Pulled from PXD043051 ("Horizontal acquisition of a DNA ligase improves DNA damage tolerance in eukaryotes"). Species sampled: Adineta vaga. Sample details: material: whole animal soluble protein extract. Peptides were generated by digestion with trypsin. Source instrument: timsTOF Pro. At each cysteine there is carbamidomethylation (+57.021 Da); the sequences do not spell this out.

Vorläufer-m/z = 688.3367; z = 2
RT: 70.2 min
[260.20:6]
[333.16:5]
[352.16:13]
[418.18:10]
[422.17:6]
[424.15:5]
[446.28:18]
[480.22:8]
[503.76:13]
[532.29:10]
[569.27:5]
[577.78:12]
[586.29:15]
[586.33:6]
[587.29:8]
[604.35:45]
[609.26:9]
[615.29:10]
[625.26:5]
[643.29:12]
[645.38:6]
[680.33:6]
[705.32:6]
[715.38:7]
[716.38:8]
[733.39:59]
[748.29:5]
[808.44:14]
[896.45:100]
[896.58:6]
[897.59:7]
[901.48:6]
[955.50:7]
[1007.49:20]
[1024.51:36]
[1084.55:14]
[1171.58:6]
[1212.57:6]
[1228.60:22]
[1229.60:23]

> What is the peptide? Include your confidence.
  FGFQYEGTWLK: very high, 99%

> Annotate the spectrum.
y2 = 260.20 | internal GFQ = 333.16 | b3 = 352.16 | y3 = 446.28 | b4 = 480.22 | y8-H2O 2+ = 503.76 | y9-NH3 2+ = 577.78 | y9 2+ = 586.29 | y5-H2O = 586.33 | y5 = 604.35 | a5 = 615.29 | b5 = 643.29 | y6-H2O = 715.38 | y6 = 733.39 | y7 = 896.45 | y8-NH3 = 1007.49 | y8 = 1024.51 | y9 = 1171.58 | y10 = 1228.60 | y10 M+1 = 1229.60